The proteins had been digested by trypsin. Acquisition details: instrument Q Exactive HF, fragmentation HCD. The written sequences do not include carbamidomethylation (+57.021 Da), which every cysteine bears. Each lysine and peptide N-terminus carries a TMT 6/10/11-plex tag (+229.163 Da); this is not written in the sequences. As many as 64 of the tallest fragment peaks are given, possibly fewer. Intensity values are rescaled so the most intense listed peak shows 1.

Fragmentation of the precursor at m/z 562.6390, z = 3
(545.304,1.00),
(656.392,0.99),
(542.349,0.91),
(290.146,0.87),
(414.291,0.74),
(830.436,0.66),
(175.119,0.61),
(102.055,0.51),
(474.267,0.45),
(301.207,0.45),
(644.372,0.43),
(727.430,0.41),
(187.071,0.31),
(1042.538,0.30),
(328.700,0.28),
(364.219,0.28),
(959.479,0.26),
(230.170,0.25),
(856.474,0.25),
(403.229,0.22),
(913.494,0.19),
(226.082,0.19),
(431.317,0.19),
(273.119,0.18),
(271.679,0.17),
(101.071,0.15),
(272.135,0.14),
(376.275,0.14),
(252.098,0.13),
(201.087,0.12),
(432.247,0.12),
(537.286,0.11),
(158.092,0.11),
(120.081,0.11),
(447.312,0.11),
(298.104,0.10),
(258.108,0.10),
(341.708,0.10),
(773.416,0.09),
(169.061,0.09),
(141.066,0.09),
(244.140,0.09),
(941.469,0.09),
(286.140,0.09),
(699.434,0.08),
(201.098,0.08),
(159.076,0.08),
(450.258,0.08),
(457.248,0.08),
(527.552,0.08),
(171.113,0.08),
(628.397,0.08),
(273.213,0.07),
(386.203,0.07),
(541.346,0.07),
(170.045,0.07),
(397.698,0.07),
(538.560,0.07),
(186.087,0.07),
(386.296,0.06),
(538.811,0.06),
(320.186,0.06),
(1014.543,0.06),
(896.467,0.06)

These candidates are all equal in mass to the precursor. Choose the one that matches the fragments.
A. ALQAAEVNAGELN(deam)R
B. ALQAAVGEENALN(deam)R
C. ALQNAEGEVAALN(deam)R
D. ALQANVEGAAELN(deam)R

C fits best. Matched b and y ions stand at 6 for A, 7 for B, 17 for C and 8 for D.

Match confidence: 0.99
Matched peaks:
  101.07 immonium Q
  102.06 immonium E
  158.09 y_1-NH3
  159.08 internal EG-CO
  169.06 internal EG-H2O
  171.11 internal VA
  175.12 y_1
  186.09 internal NA
  187.07 internal EG
  201.09 internal AE
  230.17 whole tag
  258.11 internal AEG
  272.14 y_2-H2O
  273.12 y_2-NH3
  273.21 a_1
  286.14 internal GEV
  290.15 y_2
  301.21 b_1
  386.20 y_3-NH3
  386.30 a_2
  403.23 y_3
  414.29 b_2
  474.27 y_4
  542.35 b_3
  545.30 y_5
  628.40 a_4
  644.37 y_6
  656.39 b_4
  699.43 a_5
  727.43 b_5
  773.42 y_7
  830.44 y_8
  856.47 b_6
  896.47 b_7-NH3
  913.49 b_7
  941.47 y_9-H2O
  959.48 y_9
  1014.54 a_8
  1042.54 b_8